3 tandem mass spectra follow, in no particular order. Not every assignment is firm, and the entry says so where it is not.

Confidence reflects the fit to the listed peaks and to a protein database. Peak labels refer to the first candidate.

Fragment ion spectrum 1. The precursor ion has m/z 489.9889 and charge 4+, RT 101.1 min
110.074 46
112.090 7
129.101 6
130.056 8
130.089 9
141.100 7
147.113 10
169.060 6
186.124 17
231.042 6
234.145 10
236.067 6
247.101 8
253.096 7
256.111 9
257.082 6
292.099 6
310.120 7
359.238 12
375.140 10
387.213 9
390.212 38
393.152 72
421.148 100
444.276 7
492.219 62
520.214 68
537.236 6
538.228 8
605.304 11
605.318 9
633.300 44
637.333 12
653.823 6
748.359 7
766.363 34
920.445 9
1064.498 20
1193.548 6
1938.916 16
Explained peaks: 147.113 (y1 +K), 234.145 (y2 +S), 444.276 (y4 +PL), 1193.548 (y8), 653.823 (y9(2+) +I), 538.228 (b5), 169.060 (b2-18), 421.148 (b4-18), 520.214 (b5-18), 633.300 (b6-18), 253.096 (int DH), 110.074 (H immonium)
Candidates, best first:
1. EGDHVIIGQC[Glutathione]RPLSK | 0.35

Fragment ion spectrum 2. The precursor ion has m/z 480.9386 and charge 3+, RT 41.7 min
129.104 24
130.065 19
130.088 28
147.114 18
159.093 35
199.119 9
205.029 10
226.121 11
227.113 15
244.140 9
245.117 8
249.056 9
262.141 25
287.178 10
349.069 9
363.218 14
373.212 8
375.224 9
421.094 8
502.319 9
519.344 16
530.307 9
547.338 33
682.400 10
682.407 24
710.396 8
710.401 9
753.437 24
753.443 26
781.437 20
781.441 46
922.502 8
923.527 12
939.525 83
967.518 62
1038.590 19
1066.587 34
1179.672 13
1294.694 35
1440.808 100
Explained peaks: 147.114 (y1 +K), 262.141 (y2 +D), 375.224 (y3 +L), 244.140 (b2 +RS), 547.338 (b4 +FK[Dimethyl]), 710.396 (b5 +Y), 781.437 (b6 +A), 967.518 (b7 +W), 1066.587 (b8 +V), 1179.672 (b9 +L), 1294.694 (b10 +D), 129.104 (y1-18), 130.088 (y1-17), 245.117 (y2-17), 227.113 (b2-17), 530.307 (b4-17), 363.218 (a3), 519.344 (a4), 682.407 (a5), 753.443 (a6), 939.525 (a7), 1038.590 (a8), 1440.808 (precursor), 159.093 (W immonium)
Candidates, best first:
1. RSFK[Dimethyl]YAWVLDK | 0.85

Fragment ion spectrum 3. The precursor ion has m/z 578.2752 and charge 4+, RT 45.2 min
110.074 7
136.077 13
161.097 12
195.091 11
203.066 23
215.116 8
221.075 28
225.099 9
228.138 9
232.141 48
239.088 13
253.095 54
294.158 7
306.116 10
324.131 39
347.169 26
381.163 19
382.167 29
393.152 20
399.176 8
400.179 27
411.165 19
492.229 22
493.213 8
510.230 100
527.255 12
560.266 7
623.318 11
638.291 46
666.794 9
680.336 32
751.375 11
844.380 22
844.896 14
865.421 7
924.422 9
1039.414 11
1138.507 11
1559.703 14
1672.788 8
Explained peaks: 232.141 (y2 +GR), 347.169 (y3 +D), 623.318 (y5 +LY), 680.336 (y6 +G), 924.422 (y8 +EN[Deamidated]), 1138.507 (y10 +VD), 666.794 (y12(2+) +GH), 1559.703 (y14 +NI), 1672.788 (y15 +I), 253.095 (b2 +DH), 324.131 (b3 +A), 411.165 (b4 +S), 510.230 (b5 +V), 638.291 (b6 +Q), 751.375 (b7 +I), 865.421 (b8 +N), 844.380 (b16(2+)), 215.116 (y2-17), 493.213 (y4-17), 306.116 (b3-18), 393.152 (b4-18), 492.229 (b5-18), 225.099 (a2), 294.158 (int GHV), 110.074 (H immonium), 136.077 (Y immonium)
Candidates, best first:
1. DHASVQINIGHVDEN[Deamidated]GLYDGR | 0.95

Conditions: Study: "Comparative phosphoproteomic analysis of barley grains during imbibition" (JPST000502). Recorded for this sample: organism: Hordeum vulgare; strain: Golden Promise; material: embryo; extract: phosphopeptide enrichment (HAMMOC, titania). enzyme=trypsin. Spectrometer: TripleTOF 5600.